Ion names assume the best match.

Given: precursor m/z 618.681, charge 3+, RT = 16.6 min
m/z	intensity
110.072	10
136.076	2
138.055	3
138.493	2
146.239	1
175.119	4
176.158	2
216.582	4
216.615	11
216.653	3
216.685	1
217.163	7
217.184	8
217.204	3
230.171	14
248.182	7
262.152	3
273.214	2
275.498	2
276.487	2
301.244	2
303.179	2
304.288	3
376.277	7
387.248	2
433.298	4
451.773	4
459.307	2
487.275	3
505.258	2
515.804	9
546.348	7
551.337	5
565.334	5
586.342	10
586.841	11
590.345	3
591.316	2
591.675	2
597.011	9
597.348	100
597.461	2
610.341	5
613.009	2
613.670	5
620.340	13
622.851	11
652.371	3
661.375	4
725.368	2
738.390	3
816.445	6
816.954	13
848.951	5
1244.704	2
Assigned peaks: 376.28 -> y1 +K[+229.1629], 610.34 -> y3 +SM[+15.9949], 725.37 -> y4 +D, 387.25 -> b3(2+) +[+229.1629]-GK[+229.1629]E, 451.77 -> b4(2+) +E, 515.80 -> b5(2+) +Q, 565.33 -> b6(2+) +V, 1244.70 -> b7 +D, 622.85 -> b7(2+), 546.35 -> y3-CH4SO, 661.38 -> y4-CH4SO, 597.35 -> parent-CH4SO(3+), 613.01 -> parent-NH3(3+), 230.17 -> whole tag
Top candidate: [+229.1629]-GK[+229.1629]EEQVDSM[+15.9949]K[+229.1629] (90%)
Backbone bonds with an ion: 6 of 9; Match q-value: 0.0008; Protein: Kinectin 1 (Ktn1, A0A8I6A4W2); Position in protein: 873-882; Order taken from the database: G1-E3, S8-M9

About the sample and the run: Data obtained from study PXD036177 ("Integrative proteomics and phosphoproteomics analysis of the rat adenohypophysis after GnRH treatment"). Sample: Rattus norvegicus. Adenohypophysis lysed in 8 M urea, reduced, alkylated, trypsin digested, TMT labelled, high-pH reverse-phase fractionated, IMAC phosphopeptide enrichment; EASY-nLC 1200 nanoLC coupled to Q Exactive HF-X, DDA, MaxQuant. Experimental condition: material: adenohypophysis; multiplexed conditions: negative control and GnRH (gonadorelin) treated. Protein digestion was performed with trypsin. Fragmented using HCD.